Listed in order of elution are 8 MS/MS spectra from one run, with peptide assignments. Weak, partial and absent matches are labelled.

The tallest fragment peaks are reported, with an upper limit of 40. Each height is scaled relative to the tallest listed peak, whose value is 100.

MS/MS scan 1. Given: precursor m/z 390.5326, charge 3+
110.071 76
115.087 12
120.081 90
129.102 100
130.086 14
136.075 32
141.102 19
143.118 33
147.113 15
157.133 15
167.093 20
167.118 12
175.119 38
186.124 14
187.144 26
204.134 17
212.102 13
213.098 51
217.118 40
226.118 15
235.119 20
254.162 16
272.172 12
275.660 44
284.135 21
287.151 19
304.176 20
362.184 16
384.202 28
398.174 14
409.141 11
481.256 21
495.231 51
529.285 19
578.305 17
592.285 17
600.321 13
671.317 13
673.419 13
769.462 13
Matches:
* FVHPPPPNAH[Carbamidomethyl] [0.90]
PTMs: carbamidomethylation on H10
Bond coverage: 7 of 9
Fragment annotation:
110.07: immonium H
120.08: immonium F
213.10: y1
284.14: y2
384.20: b3
398.17: y3
481.26: b4
495.23: y4
578.31: b5
592.29: y5

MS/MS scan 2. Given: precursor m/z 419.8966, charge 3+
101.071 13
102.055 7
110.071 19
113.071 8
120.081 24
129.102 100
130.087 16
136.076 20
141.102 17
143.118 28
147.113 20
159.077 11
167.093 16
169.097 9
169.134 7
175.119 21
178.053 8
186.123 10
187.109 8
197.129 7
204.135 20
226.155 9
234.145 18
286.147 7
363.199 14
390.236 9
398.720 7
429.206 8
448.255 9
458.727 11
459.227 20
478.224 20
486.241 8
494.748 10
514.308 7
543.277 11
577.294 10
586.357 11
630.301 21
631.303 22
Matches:
* [Carbamidomethyl]-VKVEPAVDTSR [0.25]
* VKVE[Carbamidomethyl]PAVDTSR [0.10]
* something else [0.65]
Fragment annotation for the first candidate:
102.06: immonium E
129.10: a1
175.12: y1
363.20: y3
429.21: y8-NH3++
478.22: y4
577.29: y5
631.30: y6-NH3

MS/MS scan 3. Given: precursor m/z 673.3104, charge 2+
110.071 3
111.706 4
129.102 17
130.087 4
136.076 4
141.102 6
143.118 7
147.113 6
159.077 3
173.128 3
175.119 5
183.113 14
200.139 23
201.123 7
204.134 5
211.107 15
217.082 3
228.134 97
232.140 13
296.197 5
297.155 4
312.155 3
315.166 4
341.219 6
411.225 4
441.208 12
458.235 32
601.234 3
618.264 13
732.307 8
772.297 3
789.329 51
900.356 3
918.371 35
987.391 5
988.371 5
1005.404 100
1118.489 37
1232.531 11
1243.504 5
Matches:
* INISEGNC[Carbamidomethyl]PE[Carbamidomethyl]R [0.70]
* something else [0.30]
Fragment annotation:
173.13: internal-IS-CO
175.12: y1
183.11: internal-IS-H2O
200.14: a2
201.12: internal-IS
211.11: b2-NH3
217.08: internal-SE
228.13: b2
297.16: internal-NIS-H2O
315.17: internal-NIS
341.22: b3
411.23: b4-NH3
441.21: y3-NH3
458.24: y3
601.23: y4-NH3
618.26: y4
732.31: y5
772.30: y6-NH3
789.33: y6
900.36: y7-H2O
918.37: y7
987.39: y8-H2O
988.37: y8-NH3
1005.40: y8
1118.49: y9
1232.53: y10

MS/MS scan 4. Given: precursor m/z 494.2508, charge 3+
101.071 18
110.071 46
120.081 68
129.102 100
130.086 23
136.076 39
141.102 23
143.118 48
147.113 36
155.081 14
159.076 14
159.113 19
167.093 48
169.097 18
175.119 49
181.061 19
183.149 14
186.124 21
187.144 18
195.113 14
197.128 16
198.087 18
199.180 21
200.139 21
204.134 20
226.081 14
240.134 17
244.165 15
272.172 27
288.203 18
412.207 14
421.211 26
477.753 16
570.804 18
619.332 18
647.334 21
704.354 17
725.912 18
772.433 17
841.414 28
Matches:
* QDPSVLH[Carbamidomethyl]TEELR [0.45]
* QDPSVLHTE[Carbamidomethyl]ELR [0.15]
* QDPSVLHTEE[Carbamidomethyl]LR [0.15]
* something else [0.25]
Fragment annotation for the first candidate:
101.07: a1
110.07: immonium H
175.12: y1
226.08: b2-H2O
288.20: y2
412.21: y6-H2O++
421.21: y6++
477.75: y7++
570.80: y9++
619.33: y10++
647.33: y5
841.41: y6

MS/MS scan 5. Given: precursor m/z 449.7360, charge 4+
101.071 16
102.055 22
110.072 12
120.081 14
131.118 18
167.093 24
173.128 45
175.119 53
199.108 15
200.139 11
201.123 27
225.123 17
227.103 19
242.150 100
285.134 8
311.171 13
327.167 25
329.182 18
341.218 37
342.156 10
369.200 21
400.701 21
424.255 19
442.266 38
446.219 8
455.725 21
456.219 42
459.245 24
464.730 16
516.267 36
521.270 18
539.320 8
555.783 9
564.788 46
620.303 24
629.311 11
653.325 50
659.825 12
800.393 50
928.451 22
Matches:
* IQVTPESLQFHFH[Carbamidomethyl]R [0.75]
* something else [0.25]
Fragment annotation:
101.07: immonium Q
102.06: immonium E
110.07: immonium H
120.08: immonium F
173.13: internal-VT-CO
175.12: y1
199.11: internal-TP
201.12: internal-VT
225.12: b2-NH3
227.10: internal-PE
242.15: b2
285.13: internal-FH
311.17: internal-QVT-H2O
327.17: y4++
329.18: internal-QVT
341.22: b3
342.16: internal-FH[Carbamidomethyl]
369.20: y2
400.70: y5++
424.26: b4-H2O
442.27: b4
456.22: y6-NH3++
464.73: y6++
516.27: y3
521.27: y7++
539.32: b5
555.78: y8-H2O++
564.79: y8++
620.30: y9-H2O++
629.31: y9++
653.33: y4
800.39: y5
928.45: y6

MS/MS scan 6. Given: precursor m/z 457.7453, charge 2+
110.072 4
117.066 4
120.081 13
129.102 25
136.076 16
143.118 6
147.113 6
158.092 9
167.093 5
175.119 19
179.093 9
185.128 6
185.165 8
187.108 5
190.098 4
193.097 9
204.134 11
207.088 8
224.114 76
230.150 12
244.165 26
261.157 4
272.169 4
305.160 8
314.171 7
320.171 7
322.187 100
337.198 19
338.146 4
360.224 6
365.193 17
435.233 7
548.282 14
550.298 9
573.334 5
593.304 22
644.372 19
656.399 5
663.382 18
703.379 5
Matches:
* [Carbamidomethyl]-GHLLDFR [0.40]
* something else [0.60]
Fragment annotation:
110.07: immonium H
120.08: immonium F
158.09: y1-NH3
175.12: y1
224.11: a2
305.16: y2-NH3
322.19: y2
337.20: a3
365.19: b3
550.30: y4
593.30: b5
663.38: y5

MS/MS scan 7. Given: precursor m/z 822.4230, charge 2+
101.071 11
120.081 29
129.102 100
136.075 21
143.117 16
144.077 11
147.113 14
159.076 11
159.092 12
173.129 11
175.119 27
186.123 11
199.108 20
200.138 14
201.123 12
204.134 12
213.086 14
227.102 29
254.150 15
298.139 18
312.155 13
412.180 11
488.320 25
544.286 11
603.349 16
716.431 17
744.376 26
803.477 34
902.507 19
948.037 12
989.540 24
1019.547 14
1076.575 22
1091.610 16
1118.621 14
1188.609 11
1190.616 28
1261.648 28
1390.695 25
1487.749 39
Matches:
* [Carbamidomethyl]-VPEANSSWLDTVIR [0.80]
* something else [0.20]
Fragment annotation:
129.10: a1
159.09: immonium W
173.13: internal-TV-CO
175.12: y1
199.11: internal-PE-CO
201.12: internal-TV
227.10: internal-PE
254.15: b2
298.14: internal-PEA
412.18: internal-PEAN
488.32: y4
603.35: y5
716.43: y6
744.38: y13++
902.51: y7
989.54: y8
1076.58: y9
1190.62: y10
1261.65: y11
1390.70: y12
1487.75: y13

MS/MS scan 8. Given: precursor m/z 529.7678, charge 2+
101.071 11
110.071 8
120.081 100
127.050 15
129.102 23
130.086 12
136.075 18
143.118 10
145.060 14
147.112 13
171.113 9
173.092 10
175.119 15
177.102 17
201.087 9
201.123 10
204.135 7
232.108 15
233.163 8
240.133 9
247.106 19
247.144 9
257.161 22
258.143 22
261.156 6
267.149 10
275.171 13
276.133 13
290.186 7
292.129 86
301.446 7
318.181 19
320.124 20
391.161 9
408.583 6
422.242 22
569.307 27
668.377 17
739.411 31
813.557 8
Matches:
* [Carbamidomethyl]-DFAVFFQK [0.50]
* D[Carbamidomethyl]FAVFFQK [0.20]
* something else [0.30]
Fragment annotation for the first candidate:
101.07: immonium Q
120.08: immonium F
129.10: y1-H2O
130.09: y1-NH3
143.12: internal-AV-CO
145.06: a1
147.11: y1
171.11: internal-AV
247.14: internal-VF
257.16: y2-H2O
258.14: y2-NH3
275.17: y2
276.13: internal-FQ
292.13: a2
318.18: internal-FAV
320.12: b2
391.16: b3
422.24: y3
569.31: y4
668.38: y5
739.41: y6

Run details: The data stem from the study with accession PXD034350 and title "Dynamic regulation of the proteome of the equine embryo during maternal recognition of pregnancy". The sample was sourced from Equus caballus. The sample: material: embryo (conceptus). Peptides were generated by digestion with trypsin. Note that the data were acquired on Q Exactive HF with HCD fragmentation.